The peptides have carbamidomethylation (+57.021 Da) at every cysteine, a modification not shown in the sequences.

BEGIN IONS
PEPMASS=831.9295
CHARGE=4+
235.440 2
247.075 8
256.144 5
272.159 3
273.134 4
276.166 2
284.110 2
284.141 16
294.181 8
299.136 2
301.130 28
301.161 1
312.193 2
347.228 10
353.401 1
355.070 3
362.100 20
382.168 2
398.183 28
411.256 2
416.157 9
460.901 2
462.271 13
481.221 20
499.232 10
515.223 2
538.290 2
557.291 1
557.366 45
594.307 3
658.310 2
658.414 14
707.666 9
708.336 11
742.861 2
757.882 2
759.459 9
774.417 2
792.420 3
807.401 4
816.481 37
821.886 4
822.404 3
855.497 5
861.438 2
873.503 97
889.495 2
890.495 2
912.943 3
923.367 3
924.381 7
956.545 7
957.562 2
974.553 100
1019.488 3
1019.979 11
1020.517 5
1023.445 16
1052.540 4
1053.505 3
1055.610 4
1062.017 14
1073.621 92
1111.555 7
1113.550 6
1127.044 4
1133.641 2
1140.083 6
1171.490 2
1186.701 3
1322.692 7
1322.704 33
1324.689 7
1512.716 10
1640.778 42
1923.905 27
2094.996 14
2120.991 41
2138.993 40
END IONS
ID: DMDYGGRDKYLVVGAPWNTIVTGGTTPITVK
How sure: 0.99
Mods: none; Elemental formula: C149H234N38O46S; Calculated mass: 3323.6860 Da; Precursor mass error: +0.9 ppm; Matched intensity: 71%; Backbone bonds with an ion: 15 of 30; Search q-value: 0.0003; Source protein: DUF3108 domain-containing protein (NVIE_027780, A0A060HPJ0); Protein's organism: Nitrososphaera viennensis; Neutral mass: 3323.689 Da
Marked peaks:
- 974.553: y10
- 873.503: y9
- 1073.621: y11
- 557.366: y5
- 1640.778: b15
- 2120.991: b19-H2O
- 2138.993: b19
- 816.481: y8
- 398.183: PWN internal
- 301.130: WN internal
- 1923.905: b17
- 362.100: b3
- 284.141: PW internal
- 658.414: y6
- 499.232: PWNT internal
- 347.228: y3
- 1512.716: b13
- 759.459: y7
- 247.075: b2
- 294.181: TPI-H2O internal
- 855.497: y9-H2O
- 256.144: PW-CO internal
- 1055.610: y11-H2O
- 273.134: WN-CO internal
- 1019.488: b18^2
- 1186.701: y12
- 312.193: TPI internal

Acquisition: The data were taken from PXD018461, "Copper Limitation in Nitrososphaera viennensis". Organism of origin: Nitrososphaera viennensis EN76. Protein cleavage by trypsin. Spectra from Q Exactive Plus. Peaks come from MaxQuant's processed lists, in which most multiply charged fragments are given as 1+.